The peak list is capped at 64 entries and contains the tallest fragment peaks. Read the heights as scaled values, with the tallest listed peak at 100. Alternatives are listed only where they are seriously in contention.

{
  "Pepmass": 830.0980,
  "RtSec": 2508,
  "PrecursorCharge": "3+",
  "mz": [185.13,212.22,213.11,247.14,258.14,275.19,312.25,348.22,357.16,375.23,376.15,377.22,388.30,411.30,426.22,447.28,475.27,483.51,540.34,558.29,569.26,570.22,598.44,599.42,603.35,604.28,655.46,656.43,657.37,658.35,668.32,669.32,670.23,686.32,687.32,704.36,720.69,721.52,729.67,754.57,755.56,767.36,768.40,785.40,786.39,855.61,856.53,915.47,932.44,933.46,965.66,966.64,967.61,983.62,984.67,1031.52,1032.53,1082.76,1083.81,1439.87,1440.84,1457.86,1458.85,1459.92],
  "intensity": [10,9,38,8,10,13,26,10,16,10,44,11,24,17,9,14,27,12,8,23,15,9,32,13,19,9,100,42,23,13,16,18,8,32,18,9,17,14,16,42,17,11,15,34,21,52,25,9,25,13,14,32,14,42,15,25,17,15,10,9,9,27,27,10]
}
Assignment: EMNPDVVFVPDYVQTVGPILQK
Confidence: very strong
Mods: none | Intensity explained: 69% | Bond coverage: 13 of 21 | Precursor neutral mass: 2487.272 Da
Peak labels: 275.19 (y2), 357.16 (b3-18), 375.23 (b3), 388.30 (y3), 569.26 (b5-18), 598.44 (y5), 599.42 (y5 iso1), 655.46 (y6), 656.43 (y6 iso1), 668.32 (b6-18), 669.32 (b6-17), 670.23 (b6-17 iso1), 686.32 (b6), 687.32 (b6 iso1), 729.67 (y13^2), 754.57 (y7), 755.56 (y7 iso1), 767.36 (b7-18), 768.40 (b7-17), 785.40 (b7), 786.39 (b7 iso1), 855.61 (y8), 856.53 (y8 iso1), 915.47 (b8-17), 932.44 (b8), 933.46 (b8 iso1), 965.66 (y9-18), 966.64 (y9-17), 967.61 (y9-17 iso1), 983.62 (y9), 984.67 (y9 iso1), 1031.52 (b9), 1032.53 (b9 iso1), 1082.76 (y10), 1083.81 (y10 iso1), 1439.87 (y13-18), 1440.84 (y13-17), 1457.86 (y13), 1458.85 (y13 iso1)

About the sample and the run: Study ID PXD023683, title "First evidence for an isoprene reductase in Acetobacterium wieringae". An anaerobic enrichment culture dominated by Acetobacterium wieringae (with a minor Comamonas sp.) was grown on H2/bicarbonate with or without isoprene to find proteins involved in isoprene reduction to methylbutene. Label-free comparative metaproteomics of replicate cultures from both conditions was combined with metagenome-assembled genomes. Experimental condition: organism: enrichment culture (Acetobacterium wieringae and Comamonas sp.); material: cells; medium: H2/bicarbonate minimal medium; treatment: isoprene; time: 10 days. Protease used: trypsin. Spectra from Orbitrap Fusion Lumos, fragmentation method HCD. Expect fragment mass errors of up to 0.5 m/z.